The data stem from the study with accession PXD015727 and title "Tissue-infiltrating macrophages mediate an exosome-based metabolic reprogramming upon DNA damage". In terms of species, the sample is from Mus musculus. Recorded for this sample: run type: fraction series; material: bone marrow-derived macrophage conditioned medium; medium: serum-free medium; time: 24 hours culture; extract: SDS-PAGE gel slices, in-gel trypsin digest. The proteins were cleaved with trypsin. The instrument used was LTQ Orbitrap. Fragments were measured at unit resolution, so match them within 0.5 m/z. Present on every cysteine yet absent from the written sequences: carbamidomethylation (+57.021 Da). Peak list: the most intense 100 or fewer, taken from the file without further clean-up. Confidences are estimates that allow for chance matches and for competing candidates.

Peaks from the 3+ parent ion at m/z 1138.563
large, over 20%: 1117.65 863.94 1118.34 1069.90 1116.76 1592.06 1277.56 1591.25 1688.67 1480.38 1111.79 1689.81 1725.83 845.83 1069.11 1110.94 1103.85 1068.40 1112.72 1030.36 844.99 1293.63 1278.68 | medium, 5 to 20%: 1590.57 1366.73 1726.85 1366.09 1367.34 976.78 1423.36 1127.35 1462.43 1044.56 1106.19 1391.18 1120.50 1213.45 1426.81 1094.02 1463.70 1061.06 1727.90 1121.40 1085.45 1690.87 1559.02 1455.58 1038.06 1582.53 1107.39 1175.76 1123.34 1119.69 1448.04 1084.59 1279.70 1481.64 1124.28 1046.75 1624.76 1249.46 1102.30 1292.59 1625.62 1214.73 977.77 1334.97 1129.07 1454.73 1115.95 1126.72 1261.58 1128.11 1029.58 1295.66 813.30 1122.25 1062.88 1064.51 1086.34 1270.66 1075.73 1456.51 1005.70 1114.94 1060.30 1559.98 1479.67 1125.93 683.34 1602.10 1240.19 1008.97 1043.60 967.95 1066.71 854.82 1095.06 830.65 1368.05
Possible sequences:
1. LVDKNIFSFYLNRDPEGQPGGELM[Oxidation]LGGTDSK - almost certain, 99%
Modifications: oxidation on M24; Matched intensity: 36%; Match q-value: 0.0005; Residues the ladder does not order: L1-K4, N5-I6, S8-F9, L11-N12, R13-D14, P15-E16, G17-Q18, G21-L23, M24-D29, S30-K31
Peak assignments: 1123.34 y11, 1277.56 y13, 1462.43 y15, 1688.67 y17, 844.99 y17^2, 1094.02 y21^2, 1175.76 y22^2, 1292.59 y24^2, 1366.09 y25^2, 1479.67 y27^2, 683.34 b6, 1064.51 b9, 1454.73 b12, 1725.83 b14, 976.78 b16^2, 1069.11 b18^2, 1117.65 b19^2, 1295.66 b23^2, 1591.25 b29^2, 1240.19 y23-H2O^2, 813.30 b7-NH3, 863.94 b14^2 or b23^3, 1124.28 y11 isotope, 1278.68 y13 isotope, 1689.81 y17 isotope, 1726.85 b14 isotope